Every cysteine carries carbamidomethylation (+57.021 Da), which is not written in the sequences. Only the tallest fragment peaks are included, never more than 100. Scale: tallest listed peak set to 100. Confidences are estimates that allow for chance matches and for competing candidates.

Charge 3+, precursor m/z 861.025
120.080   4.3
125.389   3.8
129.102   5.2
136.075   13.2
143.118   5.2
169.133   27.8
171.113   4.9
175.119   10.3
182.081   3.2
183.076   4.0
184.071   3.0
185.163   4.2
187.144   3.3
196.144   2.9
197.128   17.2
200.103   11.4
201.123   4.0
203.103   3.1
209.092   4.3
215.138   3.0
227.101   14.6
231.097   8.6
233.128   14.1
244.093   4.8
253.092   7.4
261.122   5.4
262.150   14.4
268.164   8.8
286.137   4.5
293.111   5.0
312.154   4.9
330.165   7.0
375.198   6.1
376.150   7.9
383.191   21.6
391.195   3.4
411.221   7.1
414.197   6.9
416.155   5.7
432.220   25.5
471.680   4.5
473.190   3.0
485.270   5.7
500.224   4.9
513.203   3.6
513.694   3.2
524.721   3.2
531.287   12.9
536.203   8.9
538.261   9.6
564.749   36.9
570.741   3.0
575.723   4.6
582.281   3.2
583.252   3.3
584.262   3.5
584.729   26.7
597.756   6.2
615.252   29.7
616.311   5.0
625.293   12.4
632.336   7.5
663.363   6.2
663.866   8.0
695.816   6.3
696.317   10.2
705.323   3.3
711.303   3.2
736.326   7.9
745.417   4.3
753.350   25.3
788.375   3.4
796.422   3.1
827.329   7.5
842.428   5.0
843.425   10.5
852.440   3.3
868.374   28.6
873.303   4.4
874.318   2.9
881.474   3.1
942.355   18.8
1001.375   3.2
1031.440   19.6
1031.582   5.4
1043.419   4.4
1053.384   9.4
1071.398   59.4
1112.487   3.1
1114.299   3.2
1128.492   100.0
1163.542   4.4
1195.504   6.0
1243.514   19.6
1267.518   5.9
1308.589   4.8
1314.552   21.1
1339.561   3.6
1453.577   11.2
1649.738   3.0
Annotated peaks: y1 = 175.119 | y2 = 262.150 | y3 = 391.195 | y4 = 538.261 | y5 = 625.293 | y6 = 753.350 | y7 = 868.374 | y8 = 1031.440 | y9 = 1128.492 | y9++ = 564.749 | y10 = 1243.514 | y11 = 1314.552 | b2 = 200.103 | b4 = 500.224 | b5 = 615.252 | b7 = 827.329 | b8 = 942.355 | b8++ = 471.680 | b9 = 1071.398 | b9++ = 536.203 | b10++ = 584.729 | b11 = 1267.518 | b13 = 1453.577 | y4-NH3++ = 261.122 | y6-NH3 = 736.326 | b2-NH3 = 183.076 | b9-H2O = 1053.384 | b10-H2O++ = 575.723 | int. VA-CO = 143.118 | int. PV-CO = 169.133 | int. VA = 171.113 | int. PV = 197.128 | int. EP-H2O = 209.092 | int. EP = 227.101 | int. DQ = 244.093 | int. HD = 253.092 | int. PVA = 268.164 | int. VAD = 286.137 | int. DPY = 376.150 | int. PVAD = 383.191 | int. YHD = 416.155 | imm. F = 120.080 | imm. Y = 136.075
Call: AQYHDPDDEPVADPYDQSFESR [confident, 99%]
PTMs: none
Explained intensity: 69%
Cleavages seen: 18 of 21
Source protein: Mitogen-activated protein kinase 14 (MAPK14, Q16539)
Species: Homo sapiens
Measured neutral mass: 2580.053 Da

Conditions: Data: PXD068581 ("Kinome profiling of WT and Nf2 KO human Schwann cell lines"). The origin of the sample is Homo sapiens. Protein cleavage by trypsin. Mass spectrometer Q Exactive HF, fragmentation HCD.